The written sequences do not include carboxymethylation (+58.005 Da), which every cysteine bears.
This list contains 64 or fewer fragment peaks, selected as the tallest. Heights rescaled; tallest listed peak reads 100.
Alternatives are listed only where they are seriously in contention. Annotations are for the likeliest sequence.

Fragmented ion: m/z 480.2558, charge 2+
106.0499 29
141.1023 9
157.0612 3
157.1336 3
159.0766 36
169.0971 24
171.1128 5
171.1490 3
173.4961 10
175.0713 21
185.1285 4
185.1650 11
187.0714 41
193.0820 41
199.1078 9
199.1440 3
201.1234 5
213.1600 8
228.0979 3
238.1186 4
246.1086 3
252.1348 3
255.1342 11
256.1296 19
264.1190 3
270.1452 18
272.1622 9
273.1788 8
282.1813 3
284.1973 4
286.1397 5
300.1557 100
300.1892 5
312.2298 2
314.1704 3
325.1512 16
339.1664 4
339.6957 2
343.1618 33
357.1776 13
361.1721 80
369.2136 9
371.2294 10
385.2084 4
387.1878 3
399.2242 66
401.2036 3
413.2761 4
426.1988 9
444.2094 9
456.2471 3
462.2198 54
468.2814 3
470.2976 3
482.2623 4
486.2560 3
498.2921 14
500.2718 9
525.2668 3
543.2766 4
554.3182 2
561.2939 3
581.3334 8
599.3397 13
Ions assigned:
106.0499	y1+
141.1023	internal PA-CO
157.1336	internal AL-CO
159.0766	a2+
169.0971	internal PA
171.1128	internal TP-CO
171.1490	internal VV-CO
175.0713	y2-H2O+
185.1285	internal AL
185.1650	internal LV-CO
187.0714	b2+
193.0820	y2+
199.1078	internal TP
199.1440	internal VV
201.1234	internal VT
213.1600	internal LV
238.1186	internal PAS-H2O
246.1086	y3-H2O+
252.1348	internal TPA-H2O
256.1296	internal PAS
264.1190	y3+
270.1452	internal TPA
272.1622	a3+
282.1813	internal VVT-H2O
284.1973	internal ALV
300.1557	b3+
300.1892	internal VVT
312.2298	internal LVV
343.1618	y4-H2O+
357.1776	internal TPAS
361.1721	y4+
369.2136	internal VTPA
371.2294	a4+
399.2242	b4+
413.2761	internal LVVT
444.2094	y5-H2O+
462.2198	y5+
470.2976	a5+
498.2921	b5+
543.2766	y6-H2O+
561.2939	y6+
581.3334	b6-H2O+
599.3397	b6+
ID: DALVVTPASS
Conf.: 99%
Could also be: n/a
Mods: none
Mass error: -0.1 ppm
Matched intensity: 87%
Bond coverage: 8 of 9
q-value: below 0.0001
Protein: BPI fold containing family B member 1 (BPIFB1, A0A4X1T1S8)
Observed mass: 958.497 Da
Stretches of unproven order: D1-A2

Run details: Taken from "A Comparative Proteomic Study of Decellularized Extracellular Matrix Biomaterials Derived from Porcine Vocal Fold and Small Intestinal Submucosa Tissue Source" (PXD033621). Sample from Sus scrofa. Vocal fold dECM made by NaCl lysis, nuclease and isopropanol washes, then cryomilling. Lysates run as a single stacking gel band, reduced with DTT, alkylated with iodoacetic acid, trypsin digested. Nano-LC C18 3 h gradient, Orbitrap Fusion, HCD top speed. Experimental condition: material: vocal fold; treatment: decellularized. Peptides were generated by digestion with trypsin. MS instrument: Orbitrap Fusion.